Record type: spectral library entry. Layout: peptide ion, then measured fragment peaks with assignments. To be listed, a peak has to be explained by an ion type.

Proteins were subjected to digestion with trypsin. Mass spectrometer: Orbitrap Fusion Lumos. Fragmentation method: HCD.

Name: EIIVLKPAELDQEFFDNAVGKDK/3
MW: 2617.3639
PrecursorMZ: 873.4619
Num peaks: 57
120.081 34 F immonium
129.103 44 y1-H2O+
143.118 9 int. AV-CO
147.113 14 y1+
171.113 7 int. AV
185.165 15 int. IV-CO
186.124 9 int. GK
213.160 15 int. IV
215.140 100 a2+
225.124 14 b2-H2O+
242.187 17 int. LK
243.135 75 b2+
244.093 8 int. DQ
258.109 7 int. QE
262.141 17 y2+
298.141 9 int. PAE
338.209 24 b3-H2O+
356.219 60 b3+
427.293 9 a4+
437.277 24 b4-H2O+
447.258 46 y4+
455.288 59 b4+
497.256 11 y9++
526.253 7 int. PAELD
546.326 16 y5+
550.362 11 b5-H2O+
568.372 17 b5+
570.790 20 y10++
617.363 9 y6+
635.313 7 y11++
690.831 15 y12-NH3++
699.342 8 y12++
699.842 9 y12++ isotope
731.406 30 y7+
739.912 11 b13++
755.059 8 y20+++
792.755 21 y21+++
846.432 40 y8+
867.459 35 p-H2O+++
953.456 14 y17-NH3++
961.961 83 y17++
993.501 55 y9+
993.599 7 b9+
1017.504 15 y18-NH3++
1026.010 49 y18++
1037.031 7 b18++
1037.533 9 b18++ isotope
1082.550 38 y19++
1123.580 11 y20-NH3++
1132.085 36 y20++
1140.571 53 y10+
1180.120 8 y21-NH3++
1188.627 30 y21++
1221.711 16 b11+
1269.614 18 y11+
1380.645 7 y12-NH3+
1397.675 8 y12+
ID confidence: 0.99

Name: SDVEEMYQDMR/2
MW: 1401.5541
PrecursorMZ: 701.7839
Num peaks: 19
101.071 17 Q immonium
102.055 28 E immonium
104.053 16 M immonium
136.076 100 Y immonium
175.072 14 a2+
175.120 57 y1+
203.067 42 b2+
284.125 13 b3-H2O+
302.136 36 b3+
306.160 82 y2+
358.162 12 int. VEE
421.187 20 y3+
431.179 15 b4+
549.247 29 y4+
560.221 10 b5+
712.309 67 y5+
843.350 68 y6+
972.392 71 y7+
1101.434 55 y8+
ID confidence: 0.99

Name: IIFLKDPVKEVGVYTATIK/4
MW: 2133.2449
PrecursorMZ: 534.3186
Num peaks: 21
120.081 32 F immonium
129.103 31 y1-H2O+
130.087 16 y1-NH3+
136.076 100 Y immonium
147.113 16 y1+
199.181 68 a2+
227.176 27 b2+
242.187 5 y2-H2O+
260.198 11 y2+
348.701 10 y6++
361.246 12 y3+
374.245 14 b3+
432.284 25 y4+
504.283 10 int. FLKD
636.702 9 y17+++
670.405 6 b12++
674.395 5 y18+++
678.385 7 y6-H2O+
696.395 35 y6+
702.911 6 y13++
730.451 7 b6+
ID confidence: 0.99

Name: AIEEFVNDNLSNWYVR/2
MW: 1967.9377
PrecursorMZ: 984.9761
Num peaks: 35
120.081 76 F immonium
136.076 65 Y immonium
157.134 76 a2+
159.092 24 W immonium
173.129 25 int. LS-CO
175.120 64 y1+
183.114 17 int. LS-H2O
185.129 47 b2+
200.140 14 int. NL-CO
201.124 31 int. LS
215.140 14 int. IE-CO
228.135 16 int. NL
241.083 13 int. EE-H2O
243.135 18 int. IE
249.124 10 int. EF-CO
259.093 40 int. EE
274.189 21 y2+
277.119 10 int. EF
314.172 29 b3+
388.152 16 int. EEF-H2O
406.163 26 int. EEF
437.253 36 y3+
443.216 33 b4+
562.288 15 a5+
590.285 16 b5+
623.332 22 y4+
737.375 18 y5+
824.407 60 y6+
937.492 19 y7+
1051.534 42 y8+
1166.562 38 y9+
1263.583 16 y10-NH3+
1280.605 100 y10+
1379.675 50 y11+
1526.743 17 y12+
ID confidence: 0.99